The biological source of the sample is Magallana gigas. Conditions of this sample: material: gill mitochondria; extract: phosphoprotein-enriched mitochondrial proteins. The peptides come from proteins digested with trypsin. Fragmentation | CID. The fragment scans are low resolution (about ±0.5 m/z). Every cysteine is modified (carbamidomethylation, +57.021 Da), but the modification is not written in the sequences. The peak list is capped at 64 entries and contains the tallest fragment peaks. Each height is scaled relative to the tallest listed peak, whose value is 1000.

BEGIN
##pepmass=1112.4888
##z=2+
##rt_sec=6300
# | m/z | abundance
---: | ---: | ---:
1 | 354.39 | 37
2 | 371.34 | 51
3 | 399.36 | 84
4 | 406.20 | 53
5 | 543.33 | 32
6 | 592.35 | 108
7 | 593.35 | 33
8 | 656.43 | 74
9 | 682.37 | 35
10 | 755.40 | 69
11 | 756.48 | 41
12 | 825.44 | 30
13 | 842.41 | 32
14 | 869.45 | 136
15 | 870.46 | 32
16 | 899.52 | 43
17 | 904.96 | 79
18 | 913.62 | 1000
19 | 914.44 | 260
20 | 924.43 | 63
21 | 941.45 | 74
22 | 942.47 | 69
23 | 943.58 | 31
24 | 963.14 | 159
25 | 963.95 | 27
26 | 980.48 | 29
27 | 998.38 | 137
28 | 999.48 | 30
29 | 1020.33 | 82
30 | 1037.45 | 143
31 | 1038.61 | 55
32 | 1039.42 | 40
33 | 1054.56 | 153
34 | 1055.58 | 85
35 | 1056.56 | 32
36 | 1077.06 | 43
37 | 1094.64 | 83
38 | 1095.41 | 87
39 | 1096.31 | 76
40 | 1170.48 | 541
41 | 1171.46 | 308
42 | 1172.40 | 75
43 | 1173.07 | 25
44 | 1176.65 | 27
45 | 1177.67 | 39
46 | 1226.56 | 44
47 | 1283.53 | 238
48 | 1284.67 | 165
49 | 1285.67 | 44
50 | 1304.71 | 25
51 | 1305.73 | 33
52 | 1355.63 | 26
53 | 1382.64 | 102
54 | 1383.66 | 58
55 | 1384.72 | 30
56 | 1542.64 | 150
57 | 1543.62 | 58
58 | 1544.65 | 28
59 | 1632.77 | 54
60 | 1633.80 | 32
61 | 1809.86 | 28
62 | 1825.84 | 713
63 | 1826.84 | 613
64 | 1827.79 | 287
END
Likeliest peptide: ANNVPWCVIGDENYGEGSSR - 99%
Mods: only the fixed ones | Calculated mass: 2222.9651 Da | Explained intensity: 82% | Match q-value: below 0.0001
Matched peaks:
| m/z | ion |
|---|---|
| 371.34 | a4 |
| 399.36 | b4 |
| 406.20 | y4 |
| 592.35 | y6 |
| 593.35 | y6 M+1 |
| 682.37 | b6 |
| 755.40 | y7 |
| 756.48 | y7 M+1 |
| 825.44 | b7-17 |
| 842.41 | b7 |
| 869.45 | y8 |
| 870.46 | y8 M+1 |
| 913.62 | y16^2+ |
| 924.43 | b8-17 |
| 941.45 | b8 |
| 963.14 | y17^2+ |
| 980.48 | y9-18 |
| 998.38 | y9 |
| 999.48 | y9 M+1 |
| 1020.33 | y18^2+ |
| 1037.45 | b9-17 |
| 1038.61 | b9-17 M+1 |
| 1054.56 | b9 |
| 1055.58 | b9 M+1 |
| 1077.06 | y19^2+ |
| 1094.64 | b10-17 |
| 1095.41 | y10-18 |
| 1096.31 | y10-18 M+1 |
| 1170.48 | y11 |
| 1171.46 | y11 M+1 |
| 1226.56 | b11 |
| 1283.53 | y12 |
| 1284.67 | y12 M+1 |
| 1355.63 | b12 |
| 1382.64 | y13 |
| 1383.66 | y13 M+1 |
| 1542.64 | y14 |
| 1543.62 | y14 M+1 |
| 1632.77 | b14 |
| 1633.80 | b14 M+1 |
| 1825.84 | y16 |
| 1826.84 | y16 M+1 |